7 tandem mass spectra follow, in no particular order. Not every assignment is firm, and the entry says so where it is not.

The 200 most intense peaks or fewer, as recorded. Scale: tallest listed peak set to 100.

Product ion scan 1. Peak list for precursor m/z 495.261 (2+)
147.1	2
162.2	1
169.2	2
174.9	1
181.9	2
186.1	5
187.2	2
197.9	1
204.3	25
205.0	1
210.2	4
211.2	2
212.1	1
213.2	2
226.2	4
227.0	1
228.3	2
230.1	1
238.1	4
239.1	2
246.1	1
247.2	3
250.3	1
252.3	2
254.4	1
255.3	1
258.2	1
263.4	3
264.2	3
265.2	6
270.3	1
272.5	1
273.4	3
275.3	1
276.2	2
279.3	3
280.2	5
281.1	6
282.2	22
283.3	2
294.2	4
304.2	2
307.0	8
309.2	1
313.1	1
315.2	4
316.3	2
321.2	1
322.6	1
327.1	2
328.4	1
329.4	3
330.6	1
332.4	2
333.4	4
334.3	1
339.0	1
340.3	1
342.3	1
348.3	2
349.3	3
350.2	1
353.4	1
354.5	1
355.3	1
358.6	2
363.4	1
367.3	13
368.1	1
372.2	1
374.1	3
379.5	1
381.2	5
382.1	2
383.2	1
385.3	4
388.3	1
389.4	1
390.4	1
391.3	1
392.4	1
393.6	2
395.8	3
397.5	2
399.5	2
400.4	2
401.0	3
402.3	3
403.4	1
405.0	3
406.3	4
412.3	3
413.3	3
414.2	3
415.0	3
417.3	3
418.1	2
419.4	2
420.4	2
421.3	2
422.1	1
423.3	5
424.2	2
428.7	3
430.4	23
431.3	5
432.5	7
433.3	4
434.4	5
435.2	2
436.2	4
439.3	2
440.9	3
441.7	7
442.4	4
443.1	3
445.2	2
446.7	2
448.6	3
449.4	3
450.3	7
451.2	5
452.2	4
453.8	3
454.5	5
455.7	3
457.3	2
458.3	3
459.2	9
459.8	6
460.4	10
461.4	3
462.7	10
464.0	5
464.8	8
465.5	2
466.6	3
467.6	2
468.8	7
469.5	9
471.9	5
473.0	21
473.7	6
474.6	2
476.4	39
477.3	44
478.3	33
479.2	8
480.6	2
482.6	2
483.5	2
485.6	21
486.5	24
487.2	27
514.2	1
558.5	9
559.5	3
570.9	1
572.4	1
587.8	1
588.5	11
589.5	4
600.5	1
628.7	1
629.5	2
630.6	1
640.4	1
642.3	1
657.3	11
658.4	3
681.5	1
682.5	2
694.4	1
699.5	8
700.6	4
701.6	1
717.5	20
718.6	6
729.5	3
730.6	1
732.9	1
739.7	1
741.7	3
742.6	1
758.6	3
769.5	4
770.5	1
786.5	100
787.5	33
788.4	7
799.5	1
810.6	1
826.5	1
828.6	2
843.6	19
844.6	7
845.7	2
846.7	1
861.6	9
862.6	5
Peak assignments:
| m/z | ion |
|---|---|
| 204.3 | y2 |
| 333.4 | y3 |
| 588.5 | y5 |
| 717.5 | y6 |
| 402.3 | b3 |
| 558.5 | b4 |
| 657.3 | b5 |
| 786.5 | b6 |
| 843.6 | b7 |
| 385.3 | b3-NH3 |
| 486.5 | precursor-H2O++ |
| 487.2 | precursor-NH3++ |
| 403.4 | b3 isotope |
| 559.5 | b4 isotope |
| 589.5 | y5 isotope |
| 658.4 | b5 isotope |
| 718.6 | y6 isotope |
| 787.5 | b6 isotope |
| 844.6 | b7 isotope |
Possible identities:
  [Carbamidomethyl]-SQERVEGK - fair

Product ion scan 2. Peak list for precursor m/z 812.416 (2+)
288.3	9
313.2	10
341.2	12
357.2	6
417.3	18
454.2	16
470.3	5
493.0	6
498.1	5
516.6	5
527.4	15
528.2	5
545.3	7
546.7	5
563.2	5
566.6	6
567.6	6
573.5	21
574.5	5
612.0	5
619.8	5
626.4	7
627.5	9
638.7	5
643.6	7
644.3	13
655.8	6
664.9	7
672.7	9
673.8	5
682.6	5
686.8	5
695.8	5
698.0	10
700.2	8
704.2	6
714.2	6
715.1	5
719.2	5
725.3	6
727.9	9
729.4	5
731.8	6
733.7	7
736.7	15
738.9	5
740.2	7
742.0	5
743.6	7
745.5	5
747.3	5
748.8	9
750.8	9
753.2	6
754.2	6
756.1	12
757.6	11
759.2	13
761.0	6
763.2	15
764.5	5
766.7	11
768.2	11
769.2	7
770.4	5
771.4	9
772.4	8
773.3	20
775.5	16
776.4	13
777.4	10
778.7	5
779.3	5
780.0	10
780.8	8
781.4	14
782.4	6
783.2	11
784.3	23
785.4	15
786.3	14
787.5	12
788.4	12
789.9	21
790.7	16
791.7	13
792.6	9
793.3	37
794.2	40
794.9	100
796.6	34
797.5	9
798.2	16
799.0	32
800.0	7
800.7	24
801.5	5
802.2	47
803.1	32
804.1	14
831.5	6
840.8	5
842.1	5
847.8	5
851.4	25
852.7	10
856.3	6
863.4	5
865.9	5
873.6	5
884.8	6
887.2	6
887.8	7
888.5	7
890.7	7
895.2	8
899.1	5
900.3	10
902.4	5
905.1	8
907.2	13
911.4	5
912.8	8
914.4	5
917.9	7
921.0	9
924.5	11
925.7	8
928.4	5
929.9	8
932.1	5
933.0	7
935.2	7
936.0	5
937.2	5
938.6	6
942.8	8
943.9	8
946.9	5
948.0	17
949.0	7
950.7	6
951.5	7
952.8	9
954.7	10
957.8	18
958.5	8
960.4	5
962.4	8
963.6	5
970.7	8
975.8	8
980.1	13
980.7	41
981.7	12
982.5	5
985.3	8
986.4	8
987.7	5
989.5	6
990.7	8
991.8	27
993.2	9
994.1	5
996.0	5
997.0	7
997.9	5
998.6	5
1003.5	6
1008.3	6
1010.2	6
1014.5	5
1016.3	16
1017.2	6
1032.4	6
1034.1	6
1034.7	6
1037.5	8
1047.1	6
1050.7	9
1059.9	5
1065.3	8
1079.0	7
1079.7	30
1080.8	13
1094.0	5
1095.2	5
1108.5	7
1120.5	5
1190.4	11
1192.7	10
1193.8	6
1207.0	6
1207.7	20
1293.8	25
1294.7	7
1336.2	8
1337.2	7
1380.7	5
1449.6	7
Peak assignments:
| m/z | ion |
|---|---|
| 288.3 | y2 |
| 417.3 | y3 |
| 573.5 | y5 |
| 736.7 | y6 |
| 851.4 | y7 |
| 980.7 | y8 |
| 1079.7 | y9 |
| 1192.7 | y10 |
| 1293.8 | y11 |
| 545.3 | b4 |
| 644.3 | b5 |
| 888.5 | b7 |
| 1108.5 | b9 |
| 1207.7 | b10 |
| 313.2 | b2-H2O |
| 527.4 | b4-H2O |
| 626.4 | b5-H2O |
| 528.2 | b4-H2O isotope |
| 574.5 | y5 isotope |
| 981.7 | y8 isotope |
| 1080.8 | y9 isotope |
| 1193.8 | y10 isotope |
| 1294.7 | y11 isotope |
Possible identities:
  [Carbamidomethyl]-WSTLVEDYGVELR - fair

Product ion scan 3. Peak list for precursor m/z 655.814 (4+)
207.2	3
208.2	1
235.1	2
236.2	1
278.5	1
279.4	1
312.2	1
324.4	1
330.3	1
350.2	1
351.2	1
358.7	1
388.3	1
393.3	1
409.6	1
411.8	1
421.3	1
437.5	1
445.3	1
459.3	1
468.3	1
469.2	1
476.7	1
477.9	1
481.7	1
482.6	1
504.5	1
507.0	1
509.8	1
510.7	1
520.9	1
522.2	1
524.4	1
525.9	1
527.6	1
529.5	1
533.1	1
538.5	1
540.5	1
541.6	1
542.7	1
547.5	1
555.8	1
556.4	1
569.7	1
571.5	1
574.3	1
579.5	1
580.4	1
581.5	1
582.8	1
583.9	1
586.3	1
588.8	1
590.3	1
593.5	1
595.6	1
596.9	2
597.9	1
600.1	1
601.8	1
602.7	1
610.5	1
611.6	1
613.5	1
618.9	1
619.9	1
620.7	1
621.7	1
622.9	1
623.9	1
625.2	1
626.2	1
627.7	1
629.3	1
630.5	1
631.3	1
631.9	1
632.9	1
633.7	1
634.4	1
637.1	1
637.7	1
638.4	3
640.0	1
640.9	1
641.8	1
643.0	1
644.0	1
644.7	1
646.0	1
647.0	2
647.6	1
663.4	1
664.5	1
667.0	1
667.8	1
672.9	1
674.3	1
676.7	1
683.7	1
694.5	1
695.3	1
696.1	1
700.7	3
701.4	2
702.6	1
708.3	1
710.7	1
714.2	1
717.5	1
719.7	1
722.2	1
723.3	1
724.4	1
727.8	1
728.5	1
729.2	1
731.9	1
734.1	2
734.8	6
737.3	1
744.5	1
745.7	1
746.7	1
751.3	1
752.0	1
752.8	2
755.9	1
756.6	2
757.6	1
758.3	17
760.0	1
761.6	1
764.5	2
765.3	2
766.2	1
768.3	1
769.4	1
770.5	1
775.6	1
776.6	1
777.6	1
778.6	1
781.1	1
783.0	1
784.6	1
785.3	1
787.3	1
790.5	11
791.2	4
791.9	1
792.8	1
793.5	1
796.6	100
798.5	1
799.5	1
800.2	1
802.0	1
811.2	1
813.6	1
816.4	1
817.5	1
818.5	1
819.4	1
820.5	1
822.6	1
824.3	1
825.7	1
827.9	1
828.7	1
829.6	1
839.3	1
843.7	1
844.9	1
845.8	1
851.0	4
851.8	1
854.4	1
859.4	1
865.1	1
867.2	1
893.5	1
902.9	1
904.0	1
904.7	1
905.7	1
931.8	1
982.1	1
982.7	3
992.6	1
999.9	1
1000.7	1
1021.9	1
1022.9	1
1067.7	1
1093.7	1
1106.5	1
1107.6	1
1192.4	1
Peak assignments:
| m/z | ion |
|---|---|
| 764.5 | y12++ |
| 700.7 | y16+++ |
| 734.1 | y17+++ |
| 207.2 | a2 |
| 790.5 | y19-H2O+++ or y19-NH3+++ |
Possible identities:
  AYDATTH[Carbamidomethyl]FETTC[Carbamidomethyl]DDIKDIYKR - speculative

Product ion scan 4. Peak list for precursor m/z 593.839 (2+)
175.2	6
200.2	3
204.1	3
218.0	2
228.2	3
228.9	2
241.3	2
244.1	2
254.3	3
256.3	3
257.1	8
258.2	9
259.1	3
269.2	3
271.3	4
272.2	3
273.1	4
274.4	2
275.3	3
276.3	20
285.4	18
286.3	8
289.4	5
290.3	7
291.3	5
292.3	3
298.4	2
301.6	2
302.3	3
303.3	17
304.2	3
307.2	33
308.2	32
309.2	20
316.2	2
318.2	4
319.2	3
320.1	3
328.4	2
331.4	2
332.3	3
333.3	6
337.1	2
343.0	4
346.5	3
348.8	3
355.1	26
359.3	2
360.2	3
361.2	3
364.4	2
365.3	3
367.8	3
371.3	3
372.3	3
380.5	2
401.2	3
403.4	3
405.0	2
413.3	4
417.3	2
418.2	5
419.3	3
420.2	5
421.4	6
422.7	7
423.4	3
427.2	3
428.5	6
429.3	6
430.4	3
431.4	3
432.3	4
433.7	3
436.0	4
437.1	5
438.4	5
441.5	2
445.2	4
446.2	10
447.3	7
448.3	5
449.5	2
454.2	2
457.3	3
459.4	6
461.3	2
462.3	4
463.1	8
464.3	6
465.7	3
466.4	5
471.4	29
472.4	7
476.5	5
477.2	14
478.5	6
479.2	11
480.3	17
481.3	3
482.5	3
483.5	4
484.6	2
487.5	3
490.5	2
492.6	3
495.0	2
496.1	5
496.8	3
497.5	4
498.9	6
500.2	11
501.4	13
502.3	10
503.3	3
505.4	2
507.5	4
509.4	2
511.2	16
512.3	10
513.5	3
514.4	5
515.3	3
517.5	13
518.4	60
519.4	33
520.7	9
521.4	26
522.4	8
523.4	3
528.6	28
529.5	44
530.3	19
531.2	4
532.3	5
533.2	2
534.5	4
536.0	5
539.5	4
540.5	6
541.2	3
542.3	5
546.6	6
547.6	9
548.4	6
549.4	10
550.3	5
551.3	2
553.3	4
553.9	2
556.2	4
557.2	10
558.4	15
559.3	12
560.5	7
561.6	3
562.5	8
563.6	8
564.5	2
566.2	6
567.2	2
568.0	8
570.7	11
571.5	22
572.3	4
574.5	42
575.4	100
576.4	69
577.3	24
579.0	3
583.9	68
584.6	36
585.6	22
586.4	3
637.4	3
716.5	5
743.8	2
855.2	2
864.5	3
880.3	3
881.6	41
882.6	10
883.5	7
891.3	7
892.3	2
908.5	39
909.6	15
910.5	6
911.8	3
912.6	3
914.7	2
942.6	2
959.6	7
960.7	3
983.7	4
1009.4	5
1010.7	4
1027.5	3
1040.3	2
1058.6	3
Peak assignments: nothing assigned
Possible identities: unknown

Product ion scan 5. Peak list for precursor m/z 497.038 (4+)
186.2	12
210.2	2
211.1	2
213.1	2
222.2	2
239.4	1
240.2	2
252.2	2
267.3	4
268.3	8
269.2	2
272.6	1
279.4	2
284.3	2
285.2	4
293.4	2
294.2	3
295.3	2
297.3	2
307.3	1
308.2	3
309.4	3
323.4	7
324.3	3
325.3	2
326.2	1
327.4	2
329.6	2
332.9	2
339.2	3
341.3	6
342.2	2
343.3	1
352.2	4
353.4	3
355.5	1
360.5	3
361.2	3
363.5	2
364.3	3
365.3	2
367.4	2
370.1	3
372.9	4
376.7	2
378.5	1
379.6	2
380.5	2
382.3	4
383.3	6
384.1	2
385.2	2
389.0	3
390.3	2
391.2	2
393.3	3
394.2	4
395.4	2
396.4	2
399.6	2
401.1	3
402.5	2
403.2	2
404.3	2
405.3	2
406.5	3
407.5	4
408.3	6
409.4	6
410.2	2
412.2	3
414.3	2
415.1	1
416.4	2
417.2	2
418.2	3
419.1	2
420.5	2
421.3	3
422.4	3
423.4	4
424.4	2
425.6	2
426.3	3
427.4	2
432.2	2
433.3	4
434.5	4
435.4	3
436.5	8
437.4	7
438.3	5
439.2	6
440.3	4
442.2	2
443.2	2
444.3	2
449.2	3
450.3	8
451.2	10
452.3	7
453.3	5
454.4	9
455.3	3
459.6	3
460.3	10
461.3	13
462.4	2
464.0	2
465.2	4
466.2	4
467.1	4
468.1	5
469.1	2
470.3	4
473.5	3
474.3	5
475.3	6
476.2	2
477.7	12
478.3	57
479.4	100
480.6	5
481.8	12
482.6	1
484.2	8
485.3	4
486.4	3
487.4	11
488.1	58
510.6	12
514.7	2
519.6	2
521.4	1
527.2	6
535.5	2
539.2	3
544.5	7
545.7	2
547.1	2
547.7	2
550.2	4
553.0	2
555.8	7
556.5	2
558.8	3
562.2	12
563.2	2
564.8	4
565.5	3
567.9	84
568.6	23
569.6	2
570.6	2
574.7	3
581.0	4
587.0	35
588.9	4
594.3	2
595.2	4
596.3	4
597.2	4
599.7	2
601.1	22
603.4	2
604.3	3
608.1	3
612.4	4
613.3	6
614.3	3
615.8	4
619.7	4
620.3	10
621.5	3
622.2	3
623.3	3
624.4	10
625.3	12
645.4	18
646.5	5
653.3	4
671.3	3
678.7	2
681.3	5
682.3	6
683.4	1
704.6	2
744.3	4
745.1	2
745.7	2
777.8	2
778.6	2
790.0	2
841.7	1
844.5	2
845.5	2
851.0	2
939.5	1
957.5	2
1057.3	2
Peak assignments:
| m/z | ion |
|---|---|
| 294.2 | y2 |
| 645.4 | y5 |
| 845.5 | y7 |
| 510.6 | y9++ |
| 624.4 | y11++ |
| 454.4 | y12+++ |
| 601.1 | y16+++ |
| 186.2 | b1 |
| 285.2 | b2 |
| 382.3 | b3 |
| 625.3 | b5 |
| 484.2 | b8++ |
| 479.4 | b4-H2O |
| 567.9 | y10++ or y15+++ |
| 646.5 | y5 isotope |
Possible identities:
  [Carbamidomethyl]-KVPDKLLDSSTVTHLFK - fair

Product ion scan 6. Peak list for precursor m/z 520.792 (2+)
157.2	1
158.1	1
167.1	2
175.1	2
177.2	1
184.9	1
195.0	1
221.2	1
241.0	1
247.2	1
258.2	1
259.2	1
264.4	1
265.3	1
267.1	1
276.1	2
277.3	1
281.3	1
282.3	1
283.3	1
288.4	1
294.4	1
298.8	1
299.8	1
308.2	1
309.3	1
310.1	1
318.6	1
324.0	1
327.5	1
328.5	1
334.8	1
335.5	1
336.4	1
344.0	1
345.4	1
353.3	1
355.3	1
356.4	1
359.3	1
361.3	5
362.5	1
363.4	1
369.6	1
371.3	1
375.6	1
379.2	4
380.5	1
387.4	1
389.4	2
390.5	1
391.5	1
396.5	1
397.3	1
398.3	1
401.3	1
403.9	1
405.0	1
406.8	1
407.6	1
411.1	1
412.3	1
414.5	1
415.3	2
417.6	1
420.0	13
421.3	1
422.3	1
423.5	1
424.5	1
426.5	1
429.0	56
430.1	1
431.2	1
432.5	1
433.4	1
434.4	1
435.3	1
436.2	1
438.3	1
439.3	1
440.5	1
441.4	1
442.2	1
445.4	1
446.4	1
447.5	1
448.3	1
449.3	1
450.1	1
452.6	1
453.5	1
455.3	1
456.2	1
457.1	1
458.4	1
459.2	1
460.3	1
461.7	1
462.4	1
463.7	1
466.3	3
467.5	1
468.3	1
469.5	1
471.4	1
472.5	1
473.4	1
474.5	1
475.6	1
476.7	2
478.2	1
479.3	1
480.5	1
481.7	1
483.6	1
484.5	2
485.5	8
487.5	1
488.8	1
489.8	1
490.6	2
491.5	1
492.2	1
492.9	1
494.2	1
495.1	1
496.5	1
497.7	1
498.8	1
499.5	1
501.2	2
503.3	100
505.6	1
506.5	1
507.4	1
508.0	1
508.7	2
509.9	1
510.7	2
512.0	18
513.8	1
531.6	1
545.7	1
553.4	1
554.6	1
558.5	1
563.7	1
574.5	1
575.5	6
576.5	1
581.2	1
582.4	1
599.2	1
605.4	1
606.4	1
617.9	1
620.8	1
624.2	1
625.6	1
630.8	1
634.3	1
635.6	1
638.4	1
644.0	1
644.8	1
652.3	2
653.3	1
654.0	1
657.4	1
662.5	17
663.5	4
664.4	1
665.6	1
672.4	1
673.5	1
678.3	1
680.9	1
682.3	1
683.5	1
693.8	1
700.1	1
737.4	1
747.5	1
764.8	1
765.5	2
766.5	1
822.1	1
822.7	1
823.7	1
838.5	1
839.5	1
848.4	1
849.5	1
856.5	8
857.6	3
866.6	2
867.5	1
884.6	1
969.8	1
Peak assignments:
| m/z | ion |
|---|---|
| 389.4 | y3 |
| 575.5 | y4 |
| 662.5 | y5 |
| 856.5 | y6 |
| 429.0 | y6++ |
| 485.5 | y7++ |
| 379.2 | b3 |
| 466.3 | b4 |
| 765.5 | b6 |
| 420.0 | y6-H2O++ |
| 167.1 | b2-H2O |
| 361.3 | b3-H2O |
| 512.0 | precursor-H2O++ |
| 362.5 | b3-H2O isotope |
| 390.5 | y3 isotope |
| 576.5 | y4 isotope |
| 663.5 | y5 isotope |
| 766.5 | b6 isotope |
| 857.6 | y6 isotope |
Possible identities:
  AIH[Carbamidomethyl]SWLTR - good
Formula: C47H73N15O12
Monoisotopic mass: 1039.5563 Da
Bond coverage: 6 of 7
Stretches of unproven order: T7-R8

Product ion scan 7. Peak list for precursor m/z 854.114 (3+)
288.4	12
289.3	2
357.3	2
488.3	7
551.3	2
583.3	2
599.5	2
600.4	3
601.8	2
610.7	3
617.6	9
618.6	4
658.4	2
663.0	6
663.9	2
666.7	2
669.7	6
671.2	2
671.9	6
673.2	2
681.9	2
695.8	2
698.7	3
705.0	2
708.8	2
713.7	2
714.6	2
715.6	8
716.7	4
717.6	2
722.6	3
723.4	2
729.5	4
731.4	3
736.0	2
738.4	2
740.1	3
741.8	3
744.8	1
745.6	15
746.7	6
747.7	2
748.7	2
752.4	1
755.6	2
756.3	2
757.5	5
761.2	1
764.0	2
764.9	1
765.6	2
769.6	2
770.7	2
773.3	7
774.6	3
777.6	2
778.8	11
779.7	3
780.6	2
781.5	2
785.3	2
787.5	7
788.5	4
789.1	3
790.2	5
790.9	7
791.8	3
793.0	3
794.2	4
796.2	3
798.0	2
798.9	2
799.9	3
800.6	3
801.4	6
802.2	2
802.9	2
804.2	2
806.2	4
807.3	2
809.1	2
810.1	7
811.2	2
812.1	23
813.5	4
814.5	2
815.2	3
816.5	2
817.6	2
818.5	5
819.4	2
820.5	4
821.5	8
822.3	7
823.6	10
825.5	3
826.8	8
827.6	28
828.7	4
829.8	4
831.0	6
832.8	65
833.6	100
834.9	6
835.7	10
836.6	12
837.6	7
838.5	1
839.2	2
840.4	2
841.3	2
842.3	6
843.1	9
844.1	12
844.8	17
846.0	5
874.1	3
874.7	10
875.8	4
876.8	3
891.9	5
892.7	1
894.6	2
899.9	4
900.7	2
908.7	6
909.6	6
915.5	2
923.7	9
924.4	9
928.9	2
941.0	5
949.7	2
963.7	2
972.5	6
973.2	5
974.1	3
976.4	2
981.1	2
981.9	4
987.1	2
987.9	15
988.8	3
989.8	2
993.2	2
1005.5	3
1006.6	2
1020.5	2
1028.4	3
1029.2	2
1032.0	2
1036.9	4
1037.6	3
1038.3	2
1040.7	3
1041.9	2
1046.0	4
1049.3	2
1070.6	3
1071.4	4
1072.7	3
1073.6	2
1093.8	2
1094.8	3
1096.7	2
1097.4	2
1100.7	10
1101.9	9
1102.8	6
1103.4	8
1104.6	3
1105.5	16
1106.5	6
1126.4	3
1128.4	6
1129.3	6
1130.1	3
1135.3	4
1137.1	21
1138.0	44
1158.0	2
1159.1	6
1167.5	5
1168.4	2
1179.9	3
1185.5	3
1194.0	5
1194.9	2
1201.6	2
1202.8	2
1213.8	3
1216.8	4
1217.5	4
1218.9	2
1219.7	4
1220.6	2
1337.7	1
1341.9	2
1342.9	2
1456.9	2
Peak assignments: nothing assigned
Possible identities: unassigned

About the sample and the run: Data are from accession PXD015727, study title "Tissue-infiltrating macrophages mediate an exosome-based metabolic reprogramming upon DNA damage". The sample comes from Mus musculus. The study asks how persistent DNA damage in macrophages lacking the ERCC1-XPF repair endonuclease drives extracellular vesicle secretion and systemic metabolic changes. For proteomics, conditioned serum-free media from Ercc1-deficient (Er1F/-) and control (Er1F/+) bone marrow-derived macrophages were separated by SDS-PAGE. Each lane was cut into gel slices and analysed by label-free LC-MS/MS. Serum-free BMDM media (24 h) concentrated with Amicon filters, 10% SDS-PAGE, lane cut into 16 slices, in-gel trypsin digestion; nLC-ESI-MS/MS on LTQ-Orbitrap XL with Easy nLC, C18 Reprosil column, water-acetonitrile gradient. Proteins were digested with trypsin. Fragment m/z values are accurate only to about 0.5.